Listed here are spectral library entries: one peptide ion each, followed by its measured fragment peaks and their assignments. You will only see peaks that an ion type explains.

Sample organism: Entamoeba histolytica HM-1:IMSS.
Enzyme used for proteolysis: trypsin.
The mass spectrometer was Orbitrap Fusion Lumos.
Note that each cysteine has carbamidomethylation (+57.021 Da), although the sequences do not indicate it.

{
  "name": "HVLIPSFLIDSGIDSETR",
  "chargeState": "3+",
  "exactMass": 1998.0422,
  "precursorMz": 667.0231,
  "mz": [175.12, 185.09, 185.16, 201.12, 209.14, 213.16, 229.12, 237.14, 276.17, 332.21, 350.22, 388.73, 435.31, 463.30, 492.24, 607.27, 629.38, 647.39, 720.35, 766.46, 776.44, 777.37, 794.46, 864.41, 907.54, 961.42, 979.43, 1074.51, 1092.52],
  "intensity": [189, 92, 161, 251, 87, 108, 160, 186, 195, 102, 217, 127, 78, 552, 348, 398, 250, 171, 194, 66, 160, 498, 809, 664, 447, 118, 999, 65, 370],
  "annotation": ["y1", "int(PS)", "int(VL-28)", "int(ID-28)", "a2", "int(VL)", "int(ID)", "b2", "y2", "b3-18", "b3", "b7-18^2+", "a4", "b4", "y4", "y5", "b6-18", "b6", "y6", "a7", "b7-18", "y7", "b7", "y8", "b8", "y9-18", "y9", "y10-18", "y10"]
}
Estimated confidence: almost certain

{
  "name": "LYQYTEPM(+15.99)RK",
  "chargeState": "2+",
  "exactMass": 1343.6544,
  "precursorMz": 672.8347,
  "mz": [147.11, 249.16, 264.13, 277.15, 292.13, 303.21, 405.21, 470.73, 483.30, 502.76, 525.76, 526.25, 530.28, 534.76, 547.30, 568.28, 584.29, 612.35, 616.29, 640.83, 676.34, 713.39, 759.38, 777.39, 876.46, 922.44, 923.43, 940.45, 1004.51, 1050.50, 1051.49, 1068.51],
  "intensity": [191, 999, 132, 380, 341, 44, 371, 50, 278, 90, 230, 398, 49, 236, 588, 51, 110, 127, 251, 188, 183, 397, 43, 480, 698, 56, 63, 654, 430, 54, 133, 393],
  "annotation": ["y1", "a2", "int(YQ-28)", "b2", "int(YQ)", "y2", "b3", "y7^2+", "y4-64", "y8-64^2+", "y8-18^2+", "y8-17^2+", "y4-17", "y8^2+", "y4", "b4", "y9-64^2+", "y5-64", "y9^2+", "parent-64^2+", "y5", "y6-64", "y6-18", "y6", "y7-64", "y7-18", "y7-17", "y7", "y8-64", "y8-18", "y8-17", "y8"]
}
Estimated confidence: almost certain

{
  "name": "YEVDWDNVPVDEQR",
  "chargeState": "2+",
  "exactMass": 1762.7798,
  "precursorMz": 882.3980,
  "mz": [159.09, 175.12, 215.10, 230.08, 265.12, 274.12, 286.15, 293.11, 302.11, 303.18, 326.13, 329.15, 344.15, 392.18, 401.18, 414.21, 416.16, 417.14, 432.22, 489.20, 507.21, 515.23, 516.21, 530.22, 531.18, 547.25, 646.32, 665.29, 693.29, 725.36, 726.34, 743.37, 790.30, 808.31, 842.44, 873.89, 905.33, 922.35, 939.45, 956.48, 1004.40, 1021.43, 1054.48, 1071.51, 1257.59, 1354.61, 1355.59, 1372.61, 1471.68, 1472.68],
  "intensity": [87, 60, 17, 12, 257, 28, 12, 467, 67, 98, 19, 22, 21, 40, 17, 11, 25, 28, 138, 11, 73, 19, 24, 11, 29, 61, 24, 20, 17, 18, 54, 999, 11, 25, 106, 11, 20, 19, 15, 190, 14, 22, 15, 260, 164, 10, 19, 195, 61, 65],
  "annotation": ["W immonium", "y1", "int(VD)", "int(DN)", "a2", "int(DW-28)", "y2-17", "b2", "int(DW)", "y2", "int(EVD-18)", "int(DNV)", "int(EVD)", "b3", "int(VDW)", "y3-18", "int(WDN)", "int(DWD)", "y3", "b4-18", "b4", "int(WDNV)", "int(VDWD)", "y4-17", "int(DWDN)", "y4", "y5", "a5", "b5", "y6-18", "y6-17", "y6", "b6-18", "b6", "y7", "parent-17^2+", "b7-17", "b7", "y8-17", "y8", "b8-17", "b8", "y9-17", "y9", "y10", "y11-18", "y11-17", "y11", "y12", "y12 13C"]
}
Estimated confidence: almost certain

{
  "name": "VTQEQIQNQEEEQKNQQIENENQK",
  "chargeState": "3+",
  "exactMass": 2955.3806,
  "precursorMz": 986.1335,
  "mz": [212.10, 230.11, 240.10, 243.11, 257.16, 258.11, 258.15, 275.17, 311.17, 329.18, 359.16, 368.16, 386.17, 389.21, 430.23, 458.22, 487.22, 518.26, 586.28, 632.30, 686.84, 699.37, 743.33, 761.34, 806.89, 874.43, 879.92, 880.42, 944.44, 1002.48, 1056.97, 1065.49, 1120.51, 1121.01, 1129.52, 1177.55, 1186.06, 1227.56, 1241.57, 1244.59, 1250.09, 1306.10, 1314.61, 1372.67, 1500.73, 1629.78, 1758.81],
  "intensity": [154, 557, 355, 248, 168, 593, 143, 180, 650, 159, 297, 138, 433, 517, 151, 406, 258, 277, 447, 637, 222, 350, 155, 999, 145, 618, 178, 235, 173, 297, 204, 662, 247, 961, 704, 199, 783, 141, 428, 676, 331, 318, 420, 297, 148, 169, 155],
  "annotation": ["int(TQ-18)", "int(TQ)", "int(QE-18)", "int(QN)", "y2-18", "int(QE)", "y2-17", "y2", "b3-18", "b3", "int(TQE)", "int(QEQ-18)", "int(QEQ)", "y3", "a4", "b4", "int(TQEQ)", "y4", "b5", "y5", "y11^2+", "b6", "y6-18", "y6", "y13-17^2+", "y7", "y14^2+", "y14^2+ 13C", "y15^2+", "y8", "y17-17^2+", "y17^2+", "y18-18^2+", "y18-17^2+", "y18^2+", "y19-17^2+", "y19^2+", "y10-17", "y20-17^2+", "y10", "y20^2+", "y21-17^2+", "y21^2+", "y11", "y12", "y13", "y14"]
}
Estimated confidence: almost certain

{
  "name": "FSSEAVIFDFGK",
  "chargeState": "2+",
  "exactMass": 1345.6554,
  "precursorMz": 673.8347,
  "mz": [143.12, 147.11, 157.06, 171.11, 175.07, 185.16, 186.12, 189.09, 199.07, 201.09, 204.13, 207.11, 213.16, 217.08, 217.10, 235.11, 263.10, 270.11, 284.20, 288.12, 300.16, 304.13, 351.20, 375.15, 376.19, 387.19, 433.17, 466.23, 475.26, 522.22, 613.30, 726.38, 825.45, 896.49, 1025.53, 1112.56, 1199.59],
  "intensity": [129, 297, 70, 125, 79, 202, 83, 173, 101, 89, 411, 999, 292, 362, 371, 412, 68, 174, 82, 421, 74, 270, 712, 204, 196, 178, 81, 456, 71, 71, 793, 921, 580, 548, 164, 429, 252],
  "annotation": ["int(AV-28)", "y1", "int(SS-18)", "int(AV)", "int(SS)", "int(VI-28)", "y2-18", "int(SE-28)", "int(SE-18)", "int(EA)", "y2", "a2", "int(VI)", "int(SE)", "b2-18", "b2", "int(FD)", "int(SEA-18)", "int(AVI)", "int(SEA)", "int(EAV)", "b3-18", "y3", "int(SSEA)", "int(IFD)", "int(SEAV)", "b4-18", "y4", "int(VIFD)", "b5", "y5", "y6", "y7", "y8", "y9", "y10", "y11"]
}
Estimated confidence: almost certain